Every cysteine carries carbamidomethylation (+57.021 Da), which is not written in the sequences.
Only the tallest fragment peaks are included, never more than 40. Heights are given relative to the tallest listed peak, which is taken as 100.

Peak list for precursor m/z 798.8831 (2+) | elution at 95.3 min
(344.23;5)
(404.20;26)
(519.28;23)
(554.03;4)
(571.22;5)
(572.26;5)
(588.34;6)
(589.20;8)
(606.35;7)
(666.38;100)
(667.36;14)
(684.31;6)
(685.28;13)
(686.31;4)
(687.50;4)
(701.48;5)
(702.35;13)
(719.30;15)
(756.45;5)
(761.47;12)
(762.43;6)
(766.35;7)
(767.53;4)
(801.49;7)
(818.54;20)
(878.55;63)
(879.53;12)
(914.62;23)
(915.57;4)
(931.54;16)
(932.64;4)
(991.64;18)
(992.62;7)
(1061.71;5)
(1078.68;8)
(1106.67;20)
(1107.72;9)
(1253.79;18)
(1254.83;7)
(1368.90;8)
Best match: NNDFDLVIFDTAGR, 0.99
Elemental formula: C70H105N19O24
Precursor mass error: -4.0 ppm
Bonds covered: 9 of 13
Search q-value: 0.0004
Protein match: Signal recognition particle protein (ffh, Q601Z1)
Position in protein: 179-192
Species: Mesomycoplasma hyopneumoniae
Observed mass: 1595.752 Da
Order taken from the database: T11-R14
Explained peaks: 404.20 y4+ | 519.28 y5+ | 666.38 y6+ | 878.55 y8+ | 991.64 y9+ | 1106.67 y10+ | 554.03 y10++ | 1253.79 y11+ | 1368.90 y12+ | 685.28 y12++ | 344.23 b3+ | 606.35 b5+ | 719.30 b6+ | 818.54 b7+ | 931.54 b8+ | 1078.68 b9+ | 761.47 y7-H2O+ | 588.34 b5-H2O+ | 589.20 b5-NH3+ | 701.48 b6-H2O+ | 702.35 b6-NH3+ | 801.49 b7-NH3+ | 914.62 b8-NH3+ | 1061.71 b9-NH3+ | 667.36 y6+ iso1 | 879.53 y8+ iso1 | 915.57 b8-NH3+ iso1 | 932.64 b8+ iso1 | 992.62 y9+ iso1 | 1107.72 y10+ iso1 | 1254.83 y11+ iso1

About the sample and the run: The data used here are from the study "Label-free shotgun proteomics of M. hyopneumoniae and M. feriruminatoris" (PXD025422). Organisms in this study: Mesomycoplasma hyopneumoniae 232 and Mycoplasma feriruminatoris. Digestion of the proteins employed trypsin. The instrument in this experiment was LTQ Orbitrap Velos; ions were fragmented by CID. Fragments were measured at unit resolution, so match them within 0.5 m/z.